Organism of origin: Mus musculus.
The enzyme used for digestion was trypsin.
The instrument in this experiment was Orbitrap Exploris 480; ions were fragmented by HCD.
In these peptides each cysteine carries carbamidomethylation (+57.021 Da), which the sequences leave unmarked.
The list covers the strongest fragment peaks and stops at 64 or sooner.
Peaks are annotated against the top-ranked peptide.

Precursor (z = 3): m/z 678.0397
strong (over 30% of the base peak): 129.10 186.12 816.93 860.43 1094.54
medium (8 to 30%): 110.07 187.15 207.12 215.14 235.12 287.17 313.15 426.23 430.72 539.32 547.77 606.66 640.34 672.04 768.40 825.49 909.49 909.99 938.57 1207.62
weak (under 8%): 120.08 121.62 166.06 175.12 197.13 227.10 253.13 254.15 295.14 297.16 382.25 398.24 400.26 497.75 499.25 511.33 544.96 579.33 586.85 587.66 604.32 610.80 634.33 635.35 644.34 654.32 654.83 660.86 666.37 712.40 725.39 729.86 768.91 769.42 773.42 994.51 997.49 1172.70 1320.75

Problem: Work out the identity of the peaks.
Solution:
ion	m/z
y1 +R	175.12
y5	634.33
y7 +PE	860.43
y7²⁺	430.72
y8 +H	997.49
y8²⁺	499.25
y9 +P	1094.54
y9²⁺	547.77
y10 +L	1207.62
y10²⁺	604.32
y11²⁺ +I	660.86
y13²⁺ +SQ	768.40
y14²⁺ +P	816.93
y16²⁺ +GK	909.49
y16³⁺	606.66
y17³⁺ +T	640.34
b2 +LT	215.14
b4 +GK	400.26
b7 +PSQ	712.40
b8 +I	825.49
b9 +L	938.57
b11²⁺ +PH	586.85
b2-H2O	197.13
b3-H2O	254.15
b4-H2O	382.25
a2	187.15
precursor-H2O³⁺	672.04
GK internal	186.12
PH-CO internal	207.12
PE internal	227.10
PH internal	235.12
TGK internal	287.17
PSQ-H2O internal	295.14
PSQ internal	313.15
PSQI internal	426.23
PSQIL internal	539.32
imm H	110.07
y16²⁺ iso1	909.99

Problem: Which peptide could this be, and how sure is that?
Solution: LTGKPSQILPHPELCSVR
Confidence: confident
Other possibilities: -